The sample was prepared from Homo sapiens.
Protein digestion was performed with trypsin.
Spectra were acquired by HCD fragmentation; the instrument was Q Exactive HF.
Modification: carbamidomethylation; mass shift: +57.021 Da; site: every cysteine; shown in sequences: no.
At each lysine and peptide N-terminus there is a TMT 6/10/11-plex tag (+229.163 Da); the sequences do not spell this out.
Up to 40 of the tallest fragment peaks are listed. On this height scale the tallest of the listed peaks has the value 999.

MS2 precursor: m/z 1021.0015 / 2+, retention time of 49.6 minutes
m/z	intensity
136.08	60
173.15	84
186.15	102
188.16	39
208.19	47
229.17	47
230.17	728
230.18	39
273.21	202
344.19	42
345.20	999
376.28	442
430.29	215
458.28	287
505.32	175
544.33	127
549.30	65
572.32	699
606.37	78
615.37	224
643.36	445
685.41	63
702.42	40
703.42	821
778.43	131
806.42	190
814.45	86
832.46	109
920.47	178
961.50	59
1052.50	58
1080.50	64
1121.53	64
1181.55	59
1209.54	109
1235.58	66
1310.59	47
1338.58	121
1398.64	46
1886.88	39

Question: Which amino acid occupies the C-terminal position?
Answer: That is lysine (K).

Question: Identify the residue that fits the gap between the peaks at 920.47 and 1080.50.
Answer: gap=160.03; residue=cysteine (C) with carbamidomethylation; residue mass=160.03

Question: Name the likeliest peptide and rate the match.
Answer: DINAYNCEEPTEK
Posterior probability: 99%

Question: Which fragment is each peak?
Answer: y1 (376.28); y2 (505.32); y3 (606.37); y4 (703.42); y5 (832.46); y6 (961.50); y7 (1121.53); y8 (1235.58); y9 (1398.64); b1 (345.20); b2 (458.28); b3 (572.32); b4 (643.36); b5 (806.42); b6 (920.47); b7 (1080.50); b8 (1209.54); b9 (1338.58); y4-H2O (685.41); y5-H2O (814.45); a2 (430.29); a3 (544.33); a4 (615.37); a5 (778.43); a7 (1052.50); a8 (1181.55); a9 (1310.59); Imm-Y (136.08); cleaved tag (230.17)